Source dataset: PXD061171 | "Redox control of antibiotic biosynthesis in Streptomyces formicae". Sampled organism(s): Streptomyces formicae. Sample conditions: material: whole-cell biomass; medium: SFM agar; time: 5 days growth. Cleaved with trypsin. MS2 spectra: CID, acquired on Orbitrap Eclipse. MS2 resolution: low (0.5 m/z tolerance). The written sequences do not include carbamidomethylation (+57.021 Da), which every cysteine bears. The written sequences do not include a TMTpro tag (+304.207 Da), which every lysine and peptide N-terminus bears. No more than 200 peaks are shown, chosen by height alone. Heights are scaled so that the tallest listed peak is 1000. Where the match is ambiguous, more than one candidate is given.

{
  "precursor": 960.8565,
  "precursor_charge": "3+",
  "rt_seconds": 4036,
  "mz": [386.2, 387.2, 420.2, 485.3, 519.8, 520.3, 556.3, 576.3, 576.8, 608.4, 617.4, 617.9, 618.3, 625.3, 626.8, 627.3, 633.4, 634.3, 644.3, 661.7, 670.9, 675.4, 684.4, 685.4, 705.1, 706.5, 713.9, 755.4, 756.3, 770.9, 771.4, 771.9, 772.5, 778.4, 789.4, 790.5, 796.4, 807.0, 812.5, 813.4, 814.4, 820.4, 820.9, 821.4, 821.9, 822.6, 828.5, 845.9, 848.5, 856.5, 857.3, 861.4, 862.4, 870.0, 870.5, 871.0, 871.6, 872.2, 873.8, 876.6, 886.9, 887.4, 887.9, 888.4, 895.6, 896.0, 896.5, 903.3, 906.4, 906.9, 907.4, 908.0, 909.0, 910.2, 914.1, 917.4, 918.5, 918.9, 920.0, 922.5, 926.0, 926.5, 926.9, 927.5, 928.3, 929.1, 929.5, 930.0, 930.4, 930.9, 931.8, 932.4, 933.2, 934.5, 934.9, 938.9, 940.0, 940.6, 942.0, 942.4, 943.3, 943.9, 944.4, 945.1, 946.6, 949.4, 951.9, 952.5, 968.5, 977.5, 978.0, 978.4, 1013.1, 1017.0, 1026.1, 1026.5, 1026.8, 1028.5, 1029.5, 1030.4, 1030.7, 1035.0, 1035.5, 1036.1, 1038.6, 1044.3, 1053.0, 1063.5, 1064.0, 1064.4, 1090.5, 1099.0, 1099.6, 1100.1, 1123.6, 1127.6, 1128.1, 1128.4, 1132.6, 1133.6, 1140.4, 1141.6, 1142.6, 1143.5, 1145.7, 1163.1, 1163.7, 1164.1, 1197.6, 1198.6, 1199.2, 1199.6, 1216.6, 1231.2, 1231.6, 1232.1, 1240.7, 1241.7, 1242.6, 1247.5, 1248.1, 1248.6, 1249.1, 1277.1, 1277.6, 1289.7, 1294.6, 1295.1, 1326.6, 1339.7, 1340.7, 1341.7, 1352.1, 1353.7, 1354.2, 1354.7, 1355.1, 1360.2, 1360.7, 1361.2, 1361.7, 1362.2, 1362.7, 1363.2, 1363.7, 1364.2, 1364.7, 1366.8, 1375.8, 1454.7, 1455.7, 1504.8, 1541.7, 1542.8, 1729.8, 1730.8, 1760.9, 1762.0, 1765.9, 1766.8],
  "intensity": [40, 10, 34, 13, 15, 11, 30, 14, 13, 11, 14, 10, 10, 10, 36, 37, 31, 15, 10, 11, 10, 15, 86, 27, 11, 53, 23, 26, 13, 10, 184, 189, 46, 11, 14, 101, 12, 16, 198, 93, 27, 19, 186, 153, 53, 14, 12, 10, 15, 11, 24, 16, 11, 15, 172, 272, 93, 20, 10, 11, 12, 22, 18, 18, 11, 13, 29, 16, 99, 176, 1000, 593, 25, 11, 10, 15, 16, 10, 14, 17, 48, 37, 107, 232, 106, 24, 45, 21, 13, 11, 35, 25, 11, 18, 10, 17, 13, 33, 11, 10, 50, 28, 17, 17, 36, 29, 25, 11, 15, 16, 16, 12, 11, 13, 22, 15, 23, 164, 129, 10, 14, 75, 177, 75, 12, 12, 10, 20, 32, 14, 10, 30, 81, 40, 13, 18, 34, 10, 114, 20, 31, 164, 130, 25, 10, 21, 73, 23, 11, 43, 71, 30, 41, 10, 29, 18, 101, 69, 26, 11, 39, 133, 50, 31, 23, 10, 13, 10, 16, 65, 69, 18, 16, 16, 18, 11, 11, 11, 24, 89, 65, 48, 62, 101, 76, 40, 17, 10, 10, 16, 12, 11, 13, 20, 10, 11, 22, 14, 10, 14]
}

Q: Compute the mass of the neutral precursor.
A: By the relation M = (m/z − 1.00728) × 3, M is 2879.548 Da.

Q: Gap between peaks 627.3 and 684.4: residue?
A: A residue mass of 57.0, that of glycine (G), matches the observed gap of 57.1.

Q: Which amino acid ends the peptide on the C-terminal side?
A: Arginine, i.e. R.

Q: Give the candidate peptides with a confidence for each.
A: {"DKGELTSSDVVLTDGAGAAVGPGR": "very high"}

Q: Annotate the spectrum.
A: 386.2 (y4) | 387.2 (y4 isotope) | 420.2 (b1) | 556.3 (y6) | 627.3 (y7) | 684.4 (y8) | 685.4 (y8 isotope) | 755.4 (y9) | 756.3 (y9 isotope) | 771.4 (y17²⁺ or b9²⁺) | 812.5 (y10) | 813.4 (y10 isotope) | 820.9 (b10²⁺) | 870.5 (b11²⁺) | 926.9 (b12²⁺) | 927.5 (y11) | 1028.5 (y12) | 1029.5 (y12 isotope) | 1035.5 (b14²⁺) | 1099.6 (b16²⁺) | 1141.6 (y13) | 1142.6 (y13 isotope) | 1240.7 (y14) | 1241.7 (y14 isotope) | 1248.6 (b20²⁺)

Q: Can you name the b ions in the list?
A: b1, b10, b11, b12, b14, b16 and b20.

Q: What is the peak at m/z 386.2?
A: Peak at m/z 386.2, assigned y4: the last 4 residues (GPGR), charge 1+.

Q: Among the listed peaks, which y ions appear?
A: y4, y6, y7, y8, y9, y10, y11, y12, y13 and y14.

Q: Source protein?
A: Multifunctional fusion protein (mtnB, A0A291Q4R2), residues 302 to 325.